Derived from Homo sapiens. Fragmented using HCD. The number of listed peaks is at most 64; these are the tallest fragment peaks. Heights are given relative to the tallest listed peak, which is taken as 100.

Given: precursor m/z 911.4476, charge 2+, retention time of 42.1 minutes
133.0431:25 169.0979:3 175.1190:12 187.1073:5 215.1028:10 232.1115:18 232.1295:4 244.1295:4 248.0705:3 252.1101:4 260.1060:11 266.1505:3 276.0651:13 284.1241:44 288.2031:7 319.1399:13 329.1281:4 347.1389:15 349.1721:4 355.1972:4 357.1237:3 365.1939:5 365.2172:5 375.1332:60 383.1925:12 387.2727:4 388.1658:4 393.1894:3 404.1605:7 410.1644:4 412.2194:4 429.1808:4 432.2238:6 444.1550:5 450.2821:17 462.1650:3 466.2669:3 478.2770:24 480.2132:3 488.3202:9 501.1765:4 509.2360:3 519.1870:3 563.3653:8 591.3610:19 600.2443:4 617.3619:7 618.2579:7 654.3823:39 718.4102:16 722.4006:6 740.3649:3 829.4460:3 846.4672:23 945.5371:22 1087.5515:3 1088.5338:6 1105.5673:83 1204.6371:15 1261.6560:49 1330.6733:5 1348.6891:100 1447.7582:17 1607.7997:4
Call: VDC[+57.0215]VSGVC[+57.0215]VQTETVLR (very strong)
Explained intensity: 68% | Cleavages seen: 14 of 15 | Protein: Elongation factor 2 (EEF2, P13639) | Location: 129-144 | Organism: Homo sapiens
Peak identities: 133.0431: imm C(cam) | 175.1190: y1 | 187.1073: a2 | 215.1028: b2 | 232.1115: internal-C[+57.0215]V-CO | 244.1295: internal-VSG | 248.0705: internal-DC[+57.0215]-CO | 260.1060: internal-C[+57.0215]V | 276.0651: internal-DC[+57.0215] | 288.2031: y2 | 347.1389: a3 | 357.1237: b3-H2O | 375.1332: b3 | 387.2727: y3 | 388.1658: internal-C[+57.0215]VQ | 404.1605: internal-C[+57.0215]VSG | 462.1650: internal-DC[+57.0215]VS | 488.3202: y4 | 600.2443: b6-H2O | 617.3619: y5 | 618.2579: b6 | 718.4102: y6 | 829.4460: y7-NH3 | 846.4672: y7 | 945.5371: y8 | 1087.5515: y9-H2O | 1088.5338: y9-NH3 | 1105.5673: y9 | 1204.6371: y10 | 1261.6560: y11 | 1330.6733: y12-H2O | 1348.6891: y12 | 1447.7582: y13 | 1607.7997: y14